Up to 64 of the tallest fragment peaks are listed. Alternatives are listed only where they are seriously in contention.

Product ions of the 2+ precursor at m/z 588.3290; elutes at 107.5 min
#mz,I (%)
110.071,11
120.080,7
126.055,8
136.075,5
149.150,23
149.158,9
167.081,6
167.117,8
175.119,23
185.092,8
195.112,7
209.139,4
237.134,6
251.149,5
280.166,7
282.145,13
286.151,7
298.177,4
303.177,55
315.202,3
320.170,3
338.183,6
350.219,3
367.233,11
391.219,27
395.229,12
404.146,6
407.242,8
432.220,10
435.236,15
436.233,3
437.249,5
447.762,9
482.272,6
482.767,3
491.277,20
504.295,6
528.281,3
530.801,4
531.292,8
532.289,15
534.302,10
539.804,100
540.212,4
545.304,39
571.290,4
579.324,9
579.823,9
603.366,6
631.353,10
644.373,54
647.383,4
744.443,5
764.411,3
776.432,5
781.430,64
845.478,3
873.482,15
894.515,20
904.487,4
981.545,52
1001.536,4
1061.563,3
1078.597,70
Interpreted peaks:
110.071	imm. H
167.081	int PS-H2O
167.117	a2
175.119	y1
185.092	int PS
195.112	b2
209.139	int HV-CO
237.134	int HV
251.149	int LH
280.166	int PSL-H2O
282.145	b3
286.151	y2-NH3
298.177	int PSL
303.177	y2
320.170	int SLH-H2O
338.183	int SLH
350.219	int LHV
367.233	a4
391.219	y6 2+
395.229	b4
432.220	y3
435.236	int PSLH
437.249	b8 2+
447.762	y7 2+
482.272	y8-H2O 2+
482.767	y8-NH3 2+
491.277	y8 2+
504.295	a5
528.281	y4-NH3
530.801	y9-H2O 2+
531.292	y9-NH3 2+
532.289	b5
534.302	int PSLHV
539.804	y9 2+
545.304	y4
579.324	precursor-H2O 2+
579.823	precursor-H2O 2+ isotope
631.353	b6
644.373	y5
647.383	int PSLHVL
744.443	b7
764.411	y6-NH3
781.430	y6
873.482	b8
894.515	y7
981.545	y8
1001.536	b9
1078.597	y9
Leading candidate: PPSLHVLEQR (99%)
Elemental formula: C52H86N16O15
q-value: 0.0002
Source protein: Guanylate kinase (GUK1, Q16774)
Position in protein: 124-133
Observed mass: 1174.643 Da
Residues whose order the peaks leave open: none

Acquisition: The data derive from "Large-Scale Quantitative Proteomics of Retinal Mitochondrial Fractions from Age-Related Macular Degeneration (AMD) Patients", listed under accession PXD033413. The analysed material came from Homo sapiens. Experimental condition: material: retinal pigment epithelium, organelle-enriched fraction; clinical group: early AMD (Minnesota Grading System stage 2). enzyme=trypsin. What were the spectra measured on? Orbitrap Fusion Lumos.